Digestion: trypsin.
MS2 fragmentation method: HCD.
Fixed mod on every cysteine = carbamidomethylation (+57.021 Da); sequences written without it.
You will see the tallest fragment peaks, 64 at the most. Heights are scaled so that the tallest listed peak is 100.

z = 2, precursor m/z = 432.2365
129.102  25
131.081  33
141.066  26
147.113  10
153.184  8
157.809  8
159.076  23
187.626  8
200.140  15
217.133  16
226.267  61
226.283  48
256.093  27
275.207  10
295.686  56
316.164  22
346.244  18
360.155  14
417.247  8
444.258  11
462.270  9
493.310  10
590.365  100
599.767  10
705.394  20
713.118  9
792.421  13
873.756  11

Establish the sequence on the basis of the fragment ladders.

The precursor at m/z 432.2365, charge 2+, has a neutral mass of 862.458 Da.

The y series goes from the C-terminus, and its starting value is water plus a proton (19.018):
y1 147.113: +128.095 = K
y2 275.207: +128.094 = K
y3 346.244: +71.037 = A
y4 493.310: +147.066 = F
y5 590.365: +97.055 = P
y6 705.394: +115.029 = D
y7 792.421: +87.027 = S
How far from the last y ion to MH+? 71.04 = A

Calculated mass 862.455 Da; matched peptide ASDPFAKK.

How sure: high
Peak annotations: 129.102 = y1-H2O, 131.081 = a2, 141.066 = b2-H2O, 147.113 = y1, 159.076 = b2, 200.140 = AK internal, 256.093 = b3-H2O, 275.207 = y2, 295.686 = y5++, 316.164 = PFA internal, 346.244 = y3, 360.155 = DPF internal, 444.258 = PFAK internal, 493.310 = y4, 590.365 = y5, 705.394 = y6, 792.421 = y7